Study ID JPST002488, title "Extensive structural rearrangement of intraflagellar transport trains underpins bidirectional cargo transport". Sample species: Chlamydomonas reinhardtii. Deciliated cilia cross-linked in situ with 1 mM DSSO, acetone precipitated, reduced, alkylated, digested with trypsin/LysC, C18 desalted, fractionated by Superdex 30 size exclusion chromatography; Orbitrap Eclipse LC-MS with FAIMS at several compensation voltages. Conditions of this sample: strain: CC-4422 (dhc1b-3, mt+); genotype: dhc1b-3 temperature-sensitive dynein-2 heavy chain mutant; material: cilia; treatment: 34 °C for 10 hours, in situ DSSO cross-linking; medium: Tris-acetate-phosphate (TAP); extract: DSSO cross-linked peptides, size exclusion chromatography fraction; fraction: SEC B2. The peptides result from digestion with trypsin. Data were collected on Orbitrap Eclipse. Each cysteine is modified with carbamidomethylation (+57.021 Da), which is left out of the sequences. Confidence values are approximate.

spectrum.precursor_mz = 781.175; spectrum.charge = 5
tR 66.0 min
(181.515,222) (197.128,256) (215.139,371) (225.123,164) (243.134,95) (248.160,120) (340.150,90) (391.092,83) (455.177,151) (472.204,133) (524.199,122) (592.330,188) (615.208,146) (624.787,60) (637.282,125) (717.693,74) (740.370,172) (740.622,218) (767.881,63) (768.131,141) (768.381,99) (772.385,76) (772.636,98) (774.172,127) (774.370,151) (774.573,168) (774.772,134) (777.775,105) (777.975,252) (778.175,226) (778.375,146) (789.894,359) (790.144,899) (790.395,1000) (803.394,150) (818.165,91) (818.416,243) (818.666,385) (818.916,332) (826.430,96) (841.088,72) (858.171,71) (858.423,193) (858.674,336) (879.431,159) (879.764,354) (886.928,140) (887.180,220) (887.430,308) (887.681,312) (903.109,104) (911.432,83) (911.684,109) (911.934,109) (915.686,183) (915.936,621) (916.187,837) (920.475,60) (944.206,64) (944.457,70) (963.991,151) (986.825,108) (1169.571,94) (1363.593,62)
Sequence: ELDDCIAQHLADLAADSHSANTIRDTIESFSSAVTK [90%]
Modifications: only the fixed ones
Elemental formula: C163H261N47O62S
Calculated mass: 3900.8436 Da
Backbone bonds with an ion: 11 of 35
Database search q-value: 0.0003
Organism: Chlamydomonas reinhardtii
Order not fixed by the main ion series: E1-L2, D3-L10, A14-D16, S17-H18, A20-E28, S29-F30, S31-V34, T35-K36
Peak annotations:
(181.515,222) [unknown] (197.128,256) [unknown] (215.139,371) [a2] (225.123,164) [b2-H2O] (243.134,95) [b2] (248.160,120) [y2] (340.150,90) [b3-H2O] (391.092,83) [int. DDC] (455.177,151) [b4-H2O] (472.204,133) [unknown] (524.199,122) [unknown] (592.330,188) [y6] (615.208,146) [b5-H2O] (624.787,60) [b11-H2O^2] (637.282,125) [unknown] (717.693,74) [y20^3] (740.370,172) [unknown] (740.622,218) [unknown] (767.881,63) [unknown] (768.131,141) [unknown] (768.381,99) [unknown] (772.385,76) [unknown] (772.636,98) [unknown] (774.172,127) [unknown] (774.370,151) [unknown] (774.573,168) [unknown] (774.772,134) [unknown] (777.775,105) [precursor-NH3^5] (777.975,252) [precursor-NH3^5 M+1] (778.175,226) [precursor-NH3^5 M+2] (778.375,146) [precursor-NH3^5 M+3] (789.894,359) [unknown] (790.144,899) [unknown] (790.395,1000) [unknown] (803.394,150) [y23^3] (818.165,91) [unknown] (818.416,243) [unknown] (818.666,385) [unknown] (818.916,332) [unknown] (826.430,96) [y8] (841.088,72) [y24^3] (858.171,71) [unknown] (858.423,193) [unknown] (858.674,336) [unknown] (879.431,159) [y25^3] (879.764,354) [y25^3 M+1] (886.928,140) [unknown] (887.180,220) [unknown] (887.430,308) [unknown] (887.681,312) [unknown] (903.109,104) [y26^3] (911.432,83) [unknown] (911.684,109) [unknown] (911.934,109) [unknown] (915.686,183) [unknown] (915.936,621) [unknown] (916.187,837) [unknown] (920.475,60) [y17^2] (944.206,64) [unknown] (944.457,70) [unknown] (963.991,151) [y18^2] (986.825,108) [unknown] (1169.571,94) [unknown] (1363.593,62) [b12-H2O]